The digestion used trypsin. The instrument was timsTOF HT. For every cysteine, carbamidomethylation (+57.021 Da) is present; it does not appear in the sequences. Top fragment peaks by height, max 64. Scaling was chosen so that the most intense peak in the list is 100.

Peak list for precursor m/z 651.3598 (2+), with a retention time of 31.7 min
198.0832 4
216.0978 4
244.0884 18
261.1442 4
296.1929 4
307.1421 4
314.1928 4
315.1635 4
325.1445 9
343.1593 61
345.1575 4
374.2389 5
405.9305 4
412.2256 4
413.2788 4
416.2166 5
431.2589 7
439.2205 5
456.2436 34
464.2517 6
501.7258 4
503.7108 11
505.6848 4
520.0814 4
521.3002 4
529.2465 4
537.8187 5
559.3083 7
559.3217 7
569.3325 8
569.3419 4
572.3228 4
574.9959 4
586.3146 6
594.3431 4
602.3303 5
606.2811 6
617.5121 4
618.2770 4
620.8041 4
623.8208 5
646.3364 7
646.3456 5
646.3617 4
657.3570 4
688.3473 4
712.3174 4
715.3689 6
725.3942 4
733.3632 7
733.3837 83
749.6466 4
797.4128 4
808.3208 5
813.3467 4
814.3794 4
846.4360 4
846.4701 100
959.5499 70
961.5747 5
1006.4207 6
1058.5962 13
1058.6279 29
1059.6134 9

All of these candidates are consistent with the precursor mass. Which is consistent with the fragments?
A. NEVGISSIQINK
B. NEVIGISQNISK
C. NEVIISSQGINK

NEVIISSQGINK (C).

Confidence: confident
Matched peaks: 216.10: a2; 244.09: b2; 315.16: a3; 325.14: b3-H2O; 343.16: b3; 374.24: y3; 431.26: y4; 439.22: b4-NH3; 456.24: b4; 521.30: y10-NH3²⁺; 559.32: y5; 569.33: b5; 594.34: y11²⁺; 646.35: y6; 715.37: y7-H2O; 725.39: b7-H2O; 733.38: y7; 846.47: y8; 959.55: y9; 1058.63: y10